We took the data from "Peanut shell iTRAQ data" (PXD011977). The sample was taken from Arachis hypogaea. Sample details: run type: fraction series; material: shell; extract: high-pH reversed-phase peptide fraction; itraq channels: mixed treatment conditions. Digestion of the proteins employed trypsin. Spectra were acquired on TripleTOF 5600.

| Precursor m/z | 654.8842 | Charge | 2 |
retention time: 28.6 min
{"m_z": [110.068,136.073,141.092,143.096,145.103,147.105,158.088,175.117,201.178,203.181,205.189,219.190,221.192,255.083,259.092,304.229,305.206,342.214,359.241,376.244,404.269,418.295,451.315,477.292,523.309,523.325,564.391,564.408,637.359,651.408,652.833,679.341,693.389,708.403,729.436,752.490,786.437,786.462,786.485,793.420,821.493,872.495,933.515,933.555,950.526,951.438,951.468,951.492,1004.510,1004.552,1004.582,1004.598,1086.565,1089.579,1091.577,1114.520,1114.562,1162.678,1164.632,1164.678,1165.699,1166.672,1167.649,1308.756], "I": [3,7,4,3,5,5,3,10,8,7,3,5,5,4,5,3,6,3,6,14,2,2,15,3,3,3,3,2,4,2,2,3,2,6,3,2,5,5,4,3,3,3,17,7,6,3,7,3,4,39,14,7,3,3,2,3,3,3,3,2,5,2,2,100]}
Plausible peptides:
1) [+304.2054]-AFGGALELAR, 99%
Mods: an iTRAQ 8-plex tag on the N-terminus; Theoretical neutral mass: 1307.7504 Da; Error: +2.6 ppm; Bonds covered: 8 of 9; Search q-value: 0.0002
Fragment ions: y1 (175.12) | y3 (359.24) | y7 (729.44) | y8 (786.44) | y9 (933.52) | b1 (376.24) | b2 (523.33) | b4 (637.36) | b5 (708.40) | b6 (821.49) | b7 (950.53) | y3-NH3 (342.21) | precursor (1308.76)